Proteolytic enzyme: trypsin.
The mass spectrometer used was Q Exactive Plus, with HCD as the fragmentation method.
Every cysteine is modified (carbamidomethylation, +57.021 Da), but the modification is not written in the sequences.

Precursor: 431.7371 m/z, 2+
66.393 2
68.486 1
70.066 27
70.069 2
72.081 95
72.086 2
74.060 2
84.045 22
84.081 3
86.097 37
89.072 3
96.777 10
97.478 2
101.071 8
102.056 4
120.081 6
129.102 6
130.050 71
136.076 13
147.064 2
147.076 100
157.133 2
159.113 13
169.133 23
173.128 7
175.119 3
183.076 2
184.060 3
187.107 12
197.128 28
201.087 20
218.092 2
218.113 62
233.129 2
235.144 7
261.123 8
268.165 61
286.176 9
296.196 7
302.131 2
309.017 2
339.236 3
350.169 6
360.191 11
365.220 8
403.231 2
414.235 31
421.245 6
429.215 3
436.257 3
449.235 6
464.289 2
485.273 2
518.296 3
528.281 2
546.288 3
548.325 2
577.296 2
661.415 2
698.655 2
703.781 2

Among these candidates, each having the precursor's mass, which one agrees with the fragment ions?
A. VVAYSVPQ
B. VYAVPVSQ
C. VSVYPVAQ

Candidate C: VSVYPVAQ. Count of matched b and y ions: 1 for A, 1 for B and 8 for C.

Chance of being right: 0.99
Interpreted peaks: 70.066 = imm(P); 72.081 = imm(V); 84.045 = imm(Q-NH3); 101.071 = imm(Q); 130.050 = y1-NH3+; 136.076 = imm(Y); 147.076 = y1+; 159.113 = a2+; 169.133 = PV-CO internal; 187.107 = b2+; 197.128 = PV internal; 201.087 = y2-NH3+; 218.113 = y2+; 233.129 = YP-CO internal; 261.123 = YP internal; 268.165 = b3-H2O+; 286.176 = b3+; 350.169 = SVY internal; 360.191 = VYP internal; 414.235 = y4+; 421.245 = a4+; 449.235 = b4+; 518.296 = a5+; 528.281 = b5-H2O+; 546.288 = b5+; 577.296 = y5+